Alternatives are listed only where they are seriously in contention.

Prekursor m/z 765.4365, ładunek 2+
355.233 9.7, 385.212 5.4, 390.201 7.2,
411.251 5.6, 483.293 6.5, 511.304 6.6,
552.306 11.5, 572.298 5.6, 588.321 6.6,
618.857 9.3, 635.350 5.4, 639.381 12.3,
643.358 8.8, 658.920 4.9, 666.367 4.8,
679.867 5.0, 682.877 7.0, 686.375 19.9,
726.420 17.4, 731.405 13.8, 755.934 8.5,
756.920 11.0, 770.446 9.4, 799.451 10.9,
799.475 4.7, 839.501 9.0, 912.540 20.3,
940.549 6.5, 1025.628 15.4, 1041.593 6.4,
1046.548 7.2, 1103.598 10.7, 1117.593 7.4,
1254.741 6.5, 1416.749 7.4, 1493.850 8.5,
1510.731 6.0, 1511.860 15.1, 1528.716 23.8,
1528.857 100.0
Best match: LFEVTTLSGPQLPK, probability 99%
Modified residues: none | Formula: C71H116N16O21 | Theoretical neutral mass: 1528.8501 Da | Intensity explained: 20% | Bonds covered: 8 of 13 | Protein match: Unconventional myosin-VIIb (MYO7B, A0AAA9T0J5) | Protein positions: 1434-1447 | Species: Bos taurus | Observed mass: 1528.858 Da | Residues whose order the peaks leave open: G9-K14
Annotation: 639.38 y6; 726.42 y7; 839.50 y8; 940.55 y9; 1041.59 y10; 635.35 y12++; 1416.75 y13; 390.20 b3; 411.25 y8-H2O++; 572.30 b5-H2O; 756.92 precursor-NH3++

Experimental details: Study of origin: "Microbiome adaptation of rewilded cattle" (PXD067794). The sample derives from Bos taurus. Recorded for this sample: material: feces; setting: rewilded free-ranging herd, forest and coastal foraging; extract: microbial cell protein, in-gel tryptic digest. Digestion of the proteins employed trypsin. Mass spectrometer used: timsTOF Pro.